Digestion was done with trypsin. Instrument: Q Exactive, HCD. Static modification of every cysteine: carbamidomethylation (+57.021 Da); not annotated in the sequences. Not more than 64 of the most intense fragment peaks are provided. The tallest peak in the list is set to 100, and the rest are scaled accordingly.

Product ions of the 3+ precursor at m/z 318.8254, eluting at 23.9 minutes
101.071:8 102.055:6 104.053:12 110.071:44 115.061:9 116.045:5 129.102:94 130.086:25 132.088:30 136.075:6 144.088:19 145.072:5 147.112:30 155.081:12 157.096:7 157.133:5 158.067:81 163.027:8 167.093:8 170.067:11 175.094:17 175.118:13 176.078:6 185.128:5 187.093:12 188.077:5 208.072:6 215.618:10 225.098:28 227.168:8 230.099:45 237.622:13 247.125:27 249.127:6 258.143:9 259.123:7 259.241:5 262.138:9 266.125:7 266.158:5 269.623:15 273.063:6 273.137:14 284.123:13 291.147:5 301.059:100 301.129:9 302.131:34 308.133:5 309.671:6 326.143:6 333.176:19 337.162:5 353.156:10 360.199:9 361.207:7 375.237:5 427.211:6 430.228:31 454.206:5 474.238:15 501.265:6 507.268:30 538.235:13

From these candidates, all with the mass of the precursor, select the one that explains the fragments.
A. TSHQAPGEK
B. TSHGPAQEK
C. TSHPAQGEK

Selected: A, TSHQAPGEK. Matched b and y ion counts: 9 for A, 3 for B and 5 for C.

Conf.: high, 99%
Annotated peaks:
* 147.112 = y1
* 333.176 = y3
* 167.093 = y3++
* 430.228 = y4
* 215.618 = y4++
* 501.265 = y5
* 427.211 = y8++
* 326.143 = b3
* 454.206 = b4
* 129.102 = y1-H2O
* 130.086 = y1-NH3
* 258.143 = y2-H2O
* 308.133 = b3-H2O
* 101.071 = Imm-Q
* 102.055 = Imm-E
* 110.071 = Imm-H